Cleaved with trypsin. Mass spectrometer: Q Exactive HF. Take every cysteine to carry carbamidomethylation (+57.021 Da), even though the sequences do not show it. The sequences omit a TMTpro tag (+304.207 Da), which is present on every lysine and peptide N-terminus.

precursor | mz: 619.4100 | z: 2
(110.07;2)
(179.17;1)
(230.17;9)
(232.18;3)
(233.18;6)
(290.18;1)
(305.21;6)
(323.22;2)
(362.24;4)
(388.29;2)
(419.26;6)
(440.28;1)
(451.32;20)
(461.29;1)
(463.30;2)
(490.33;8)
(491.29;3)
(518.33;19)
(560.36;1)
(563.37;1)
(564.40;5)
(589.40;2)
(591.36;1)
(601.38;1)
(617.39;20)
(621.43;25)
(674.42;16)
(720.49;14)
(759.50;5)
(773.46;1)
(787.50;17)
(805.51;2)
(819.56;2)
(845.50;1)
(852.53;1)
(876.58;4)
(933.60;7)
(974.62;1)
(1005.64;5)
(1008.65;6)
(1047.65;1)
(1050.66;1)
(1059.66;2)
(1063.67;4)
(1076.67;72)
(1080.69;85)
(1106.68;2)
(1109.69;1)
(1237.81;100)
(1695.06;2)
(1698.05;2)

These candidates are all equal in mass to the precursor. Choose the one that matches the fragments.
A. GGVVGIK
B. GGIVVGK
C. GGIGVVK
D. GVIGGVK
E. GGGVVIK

Candidate A. Matching the b and y ions to the spectrum gives 12 for A, 6 for B, 6 for C, 4 for D and 8 for E.

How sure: very strong
Peak identities: cleaved tag (305.21); b1 (362.24); b2 (419.26); y1 (451.32); a3 (490.33); b3 (518.33); y2 (564.40); a4 (589.40); b4 (617.39); y3 (621.43); b5 (674.42); y4 (720.49); a6 (759.50); b6 (787.50); y5 (819.56); y6 (876.58); prec (1237.81)